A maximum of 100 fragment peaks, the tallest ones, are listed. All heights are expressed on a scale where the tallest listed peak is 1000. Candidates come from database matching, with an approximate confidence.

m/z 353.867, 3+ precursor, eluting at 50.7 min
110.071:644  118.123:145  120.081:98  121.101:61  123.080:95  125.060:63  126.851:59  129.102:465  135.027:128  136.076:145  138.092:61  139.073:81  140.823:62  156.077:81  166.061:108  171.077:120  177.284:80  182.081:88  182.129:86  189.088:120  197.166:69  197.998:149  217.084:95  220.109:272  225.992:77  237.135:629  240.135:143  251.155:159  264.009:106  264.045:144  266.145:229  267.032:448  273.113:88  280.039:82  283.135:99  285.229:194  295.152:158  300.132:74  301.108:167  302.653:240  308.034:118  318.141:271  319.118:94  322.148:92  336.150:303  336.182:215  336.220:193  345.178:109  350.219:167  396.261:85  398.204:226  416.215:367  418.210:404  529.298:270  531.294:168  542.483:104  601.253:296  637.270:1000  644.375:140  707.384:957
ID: SEKALIVHY (0.99)
Mods: none; Theoretical neutral mass: 1058.5760 Da; Explained intensity: 25%; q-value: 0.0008; Protein: Kinesin-associated protein 3 (KIFAP3, Q92845); Species: Homo sapiens; Neutral mass: 1058.579 Da; Order not fixed by the main ion series: S1-E2, V7-H8
Matched peaks:
110.071	imm H
136.076	imm Y
182.081	y1
189.088	a2
217.084	b2
345.178	b3
350.219	IVH internal
398.204	b4-H2O
416.215	b4
418.210	y3
529.298	b5
531.294	y4
644.375	y5

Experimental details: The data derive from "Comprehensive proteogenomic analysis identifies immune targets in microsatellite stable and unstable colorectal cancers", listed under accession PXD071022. Organism(s): Homo sapiens. Sample conditions: material: primary tumor tissue (rectum); clinical group: rectum adenocarcinoma; extract: HLA class I peptides (W6/32 immunoprecipitation). A protease was not used on the sample before the peptides were measured. Tandem mass spectra were obtained on Orbitrap Ascend.